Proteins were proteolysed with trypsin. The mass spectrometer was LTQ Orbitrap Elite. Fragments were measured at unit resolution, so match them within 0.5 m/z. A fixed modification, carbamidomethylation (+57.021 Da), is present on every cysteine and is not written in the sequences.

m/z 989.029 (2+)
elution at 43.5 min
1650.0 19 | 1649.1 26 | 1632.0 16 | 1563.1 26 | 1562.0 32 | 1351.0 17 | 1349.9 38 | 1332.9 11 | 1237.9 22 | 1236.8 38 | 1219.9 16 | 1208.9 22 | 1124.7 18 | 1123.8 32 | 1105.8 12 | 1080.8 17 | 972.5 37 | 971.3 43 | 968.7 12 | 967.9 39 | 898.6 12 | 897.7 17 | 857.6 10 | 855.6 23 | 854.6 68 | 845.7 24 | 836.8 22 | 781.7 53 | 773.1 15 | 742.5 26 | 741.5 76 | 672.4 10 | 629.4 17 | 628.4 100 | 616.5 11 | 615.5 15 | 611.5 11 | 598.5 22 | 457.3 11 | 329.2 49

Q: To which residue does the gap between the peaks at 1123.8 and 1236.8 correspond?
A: Observed difference: 113.0. Matching residue: leucine or isoleucine (L/I). Residue mass: 113.1.

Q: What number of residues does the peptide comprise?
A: Residue count: 19.

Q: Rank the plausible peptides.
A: SAEQPQQQLLLLGNGAPGR (99%)

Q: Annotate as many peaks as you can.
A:
- 329.2: y3
- 457.3: y5
- 628.4: y7
- 629.4: y7 M+1
- 741.5: y8
- 742.5: y8 M+1
- 781.7: y15++
- 845.7: y16++
- 854.6: y9
- 855.6: y9 M+1
- 897.7: b8
- 898.6: b8 M+1
- 967.9: y10
- 968.7: y10 M+1
- 1080.8: y11
- 1105.8: b10-H2O
- 1123.8: b10
- 1124.7: b10 M+1
- 1208.9: y12
- 1236.8: b11
- 1237.9: b11 M+1
- 1332.9: b12-NH3
- 1349.9: b12
- 1351.0: b12 M+1
- 1562.0: y15
- 1563.1: y15 M+1
- 1632.0: b16-NH3
- 1649.1: b16
- 1650.0: b16 M+1

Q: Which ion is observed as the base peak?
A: The peak at m/z 628.4 comes from y7, that is, the last 7 residues (GNGAPGR), charge 1+.